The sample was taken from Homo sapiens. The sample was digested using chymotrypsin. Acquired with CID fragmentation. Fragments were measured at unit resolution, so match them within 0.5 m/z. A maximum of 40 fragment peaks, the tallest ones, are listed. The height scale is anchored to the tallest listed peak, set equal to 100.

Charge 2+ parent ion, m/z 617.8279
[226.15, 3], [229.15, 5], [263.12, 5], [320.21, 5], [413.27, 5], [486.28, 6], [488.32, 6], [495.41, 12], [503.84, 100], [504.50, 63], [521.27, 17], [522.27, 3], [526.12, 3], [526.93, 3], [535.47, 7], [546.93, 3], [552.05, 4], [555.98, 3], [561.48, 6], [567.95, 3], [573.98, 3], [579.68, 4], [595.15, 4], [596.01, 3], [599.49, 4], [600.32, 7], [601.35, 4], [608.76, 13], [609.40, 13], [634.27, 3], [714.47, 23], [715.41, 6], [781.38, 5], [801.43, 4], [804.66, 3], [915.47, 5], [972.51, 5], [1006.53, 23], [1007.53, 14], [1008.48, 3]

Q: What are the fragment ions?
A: y2 +PF at 263.12, y3 +G at 320.21, y5 +SN at 521.27, y6 +I at 634.27, y7 +F at 781.38, y9 +PK at 1006.53, y9^2+ at 503.84, y10^2+ +D at 561.48, b2 +ID at 229.15, b5 +PKF at 601.35, b6 +I at 714.47, b7 +S at 801.43, b8 +N at 915.47, b9 +G at 972.51, precursor-H2O^2+ at 608.76, y5 M+1 at 522.27, b6 M+1 at 715.41, y9 M+1 at 1007.53

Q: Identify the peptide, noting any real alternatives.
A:
- IDPKFISNGPF (firm, 99%)

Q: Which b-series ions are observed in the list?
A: b2, b5, b6, b7, b8 and b9.

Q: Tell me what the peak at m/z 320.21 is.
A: m/z 320.21 is labelled y3, which refers to the last 3 residues (GPF), charge 1+.